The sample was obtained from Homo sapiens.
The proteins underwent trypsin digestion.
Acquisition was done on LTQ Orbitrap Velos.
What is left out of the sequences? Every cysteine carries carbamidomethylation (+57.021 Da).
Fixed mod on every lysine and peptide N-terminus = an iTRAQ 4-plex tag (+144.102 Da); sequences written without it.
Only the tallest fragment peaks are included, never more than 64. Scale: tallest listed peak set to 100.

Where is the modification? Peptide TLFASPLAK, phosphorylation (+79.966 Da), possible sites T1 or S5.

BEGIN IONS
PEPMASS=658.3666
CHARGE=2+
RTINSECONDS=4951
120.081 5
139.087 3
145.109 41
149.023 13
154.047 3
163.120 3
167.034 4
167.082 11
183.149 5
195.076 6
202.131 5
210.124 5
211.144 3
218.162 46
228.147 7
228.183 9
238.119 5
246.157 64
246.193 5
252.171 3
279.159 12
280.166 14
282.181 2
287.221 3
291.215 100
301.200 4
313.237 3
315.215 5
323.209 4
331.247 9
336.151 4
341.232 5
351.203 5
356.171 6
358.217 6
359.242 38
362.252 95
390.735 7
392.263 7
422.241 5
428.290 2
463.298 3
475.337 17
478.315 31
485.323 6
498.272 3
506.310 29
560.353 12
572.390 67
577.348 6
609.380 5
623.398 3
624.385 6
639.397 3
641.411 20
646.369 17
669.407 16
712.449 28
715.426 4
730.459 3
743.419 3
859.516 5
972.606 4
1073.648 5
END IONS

TLFAS[+79.9663]PLAK, modified at S5. The site that agrees with b1+ at 246.157, b2+ at 359.242 and b3+ at 506.310 is S5 and not T1.

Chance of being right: 99%
Annotation: 120.081 (Imm-F); 145.109 (intact tag); 183.149 (internal PL-CO); 211.144 (internal PL); 218.162 (a1+); 246.157 (b1+); 282.181 (internal PLA); 291.215 (y1+); 331.247 (a2+); 341.232 (b2-H2O+); 359.242 (b2+); 362.252 (y2+); 475.337 (y3+); 478.315 (a3+); 506.310 (b3+); 572.390 (y4+); 577.348 (b4+); 609.380 (parent-H3PO4++); 641.411 (y5-H3PO4+); 646.369 (b5-H3PO4+); 712.449 (y6-H3PO4+); 743.419 (b6-H3PO4+); 859.516 (y7-H3PO4+); 972.606 (y8-H3PO4+)